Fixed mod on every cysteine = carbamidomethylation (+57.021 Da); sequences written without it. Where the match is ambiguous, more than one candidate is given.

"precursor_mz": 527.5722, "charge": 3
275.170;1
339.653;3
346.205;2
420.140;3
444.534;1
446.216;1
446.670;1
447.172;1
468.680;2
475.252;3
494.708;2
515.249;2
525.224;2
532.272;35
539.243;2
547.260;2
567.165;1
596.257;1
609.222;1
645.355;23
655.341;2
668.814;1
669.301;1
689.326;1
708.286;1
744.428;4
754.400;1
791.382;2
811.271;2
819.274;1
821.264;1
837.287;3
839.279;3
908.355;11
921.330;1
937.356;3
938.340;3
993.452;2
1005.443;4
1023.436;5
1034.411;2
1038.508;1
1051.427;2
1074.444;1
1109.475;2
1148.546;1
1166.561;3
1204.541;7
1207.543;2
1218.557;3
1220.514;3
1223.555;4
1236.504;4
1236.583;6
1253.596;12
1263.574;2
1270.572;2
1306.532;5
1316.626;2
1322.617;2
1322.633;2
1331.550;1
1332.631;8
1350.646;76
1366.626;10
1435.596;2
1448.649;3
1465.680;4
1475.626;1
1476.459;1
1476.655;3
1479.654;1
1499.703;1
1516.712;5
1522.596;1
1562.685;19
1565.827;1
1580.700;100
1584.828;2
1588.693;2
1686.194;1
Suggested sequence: no confident match
Neutral mass: 1579.695 Da

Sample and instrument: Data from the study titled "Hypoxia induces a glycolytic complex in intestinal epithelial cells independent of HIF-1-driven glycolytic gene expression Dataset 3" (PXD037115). Sample origin: Homo sapiens. The study asks how hypoxia promotes glycolysis beyond HIF-1-driven transcription of glycolytic enzymes. Rate-limiting glycolytic enzymes were immunoprecipitated from Caco-2 intestinal epithelial cells kept in normoxia or hypoxia (1% O2), and their interactomes were analysed by mass spectrometry. Sample conditions: strain: Caco-2; material: cells. Cleavage enzyme: trypsin. Run on Q Exactive. Fragment m/z values are singly charged equivalents where a charge could be assigned, and as recorded otherwise.